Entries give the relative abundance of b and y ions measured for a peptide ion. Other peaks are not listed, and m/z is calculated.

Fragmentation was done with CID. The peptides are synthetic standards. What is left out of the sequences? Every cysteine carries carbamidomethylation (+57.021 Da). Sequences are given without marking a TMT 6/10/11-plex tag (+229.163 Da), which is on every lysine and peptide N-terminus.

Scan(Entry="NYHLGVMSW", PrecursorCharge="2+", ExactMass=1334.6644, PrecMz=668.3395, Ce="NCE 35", MZ=[205.097, 292.129, 344.213, 379.213, 407.724, 415.205, 423.170, 457.258, 507.276, 522.238, 522.779, 566.295, 579.260, 644.335, 692.344, 757.419, 814.441, 829.403, 913.509, 992.466, 1044.550, 1131.582], intensity=[30, 90, 50, 100, 400, 30, 70, 999, 60, 20, 460, 509, 40, 340, 70, 200, 70, 20, 280, 170, 70, 20], label=["y(1)", "y(2)", "b(1)", "b(4)++", "b(5)++", "y(7)++", "y(3)", "b(6)++", "b(2)", "y(4)", "b(7)++", "b(8)++", "y(5)", "b(3)", "y(6)", "b(4)", "b(5)", "y(7)", "b(6)", "y(8)", "b(7)", "b(8)"])

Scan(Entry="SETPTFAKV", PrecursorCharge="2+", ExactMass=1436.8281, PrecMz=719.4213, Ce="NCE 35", MZ=[317.202, 446.245, 475.344, 546.381, 547.292, 644.345, 660.882, 693.450, 745.393, 794.497, 891.550, 892.461, 963.498, 992.598, 1121.640], intensity=[130, 569, 170, 200, 629, 20, 999, 120, 50, 60, 929, 599, 120, 420, 110], label=["b(1)", "b(2)", "y(2)", "y(3)", "b(3)", "b(4)", "b(8)++", "y(4)", "b(5)", "y(5)", "y(6)", "b(6)", "b(7)", "y(7)", "y(8)"])

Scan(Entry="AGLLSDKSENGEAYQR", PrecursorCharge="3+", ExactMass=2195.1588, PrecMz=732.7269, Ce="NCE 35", MZ=[301.207, 303.178, 358.229, 466.241, 471.313, 537.278, 572.361, 584.397, 615.877, 666.321, 671.429, 680.398, 705.862, 723.342, 737.419, 763.376, 765.930, 786.456, 806.892, 830.451, 837.385, 863.434, 865.970, 919.976, 947.502, 948.487, 966.428, 1011.531, 1053.460, 1410.718], intensity=[50, 10, 50, 20, 110, 250, 70, 110, 50, 70, 60, 160, 999, 40, 80, 30, 90, 529, 80, 330, 130, 80, 190, 40, 190, 240, 40, 380, 50, 10], label=["b(1)", "y(2)", "b(2)", "y(3)", "b(3)", "y(4)", "b(7)++", "b(4)", "b(8)++", "y(5)", "b(5)", "b(9)++", "y(10)++", "y(6)", "b(10)++", "y(11)++", "b(11)++", "b(6)", "y(12)++", "b(12)++", "y(7)", "y(13)++", "b(13)++", "y(14)++", "b(14)++", "y(15)++", "y(8)", "b(15)++", "y(9)", "y(10)"])

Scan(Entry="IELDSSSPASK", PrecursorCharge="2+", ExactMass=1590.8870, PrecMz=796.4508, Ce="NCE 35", MZ=[343.254, 376.276, 463.308, 472.297, 534.345, 585.381, 631.398, 700.408, 718.430, 787.440, 805.462, 874.472, 892.494, 961.504, 1007.521, 1120.605, 1129.594, 1216.626, 1249.647], intensity=[150, 120, 150, 350, 30, 160, 559, 999, 260, 20, 100, 160, 889, 240, 240, 230, 80, 60, 230], label=["b(1)", "y(1)", "y(2)", "b(2)", "y(3)", "b(3)", "y(4)", "b(4)", "y(5)", "b(5)", "y(6)", "b(6)", "y(7)", "b(7)", "y(8)", "y(9)", "b(9)", "b(10)", "y(10)"])

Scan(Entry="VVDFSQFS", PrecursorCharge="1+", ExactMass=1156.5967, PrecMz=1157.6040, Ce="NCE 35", MZ=[329.239, 428.307, 543.334, 690.402, 777.434, 829.373, 905.493, 1052.561], intensity=[40, 140, 789, 310, 310, 10, 859, 999], label=["b(1)", "b(2)", "b(3)", "b(4)", "b(5)", "y(7)", "b(6)", "b(7)"])

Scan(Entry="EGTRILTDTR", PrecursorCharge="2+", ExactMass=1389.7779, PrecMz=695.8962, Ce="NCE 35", MZ=[276.167, 359.213, 517.282, 558.317, 608.840, 673.383, 718.409, 1032.580, 1115.626, 1216.673], intensity=[539, 10, 50, 30, 10, 20, 10, 10, 999, 10], label=["y(2)", "b(1)", "b(3)", "b(8)++", "b(9)++", "b(4)", "y(6)", "y(9)", "b(8)", "b(9)"])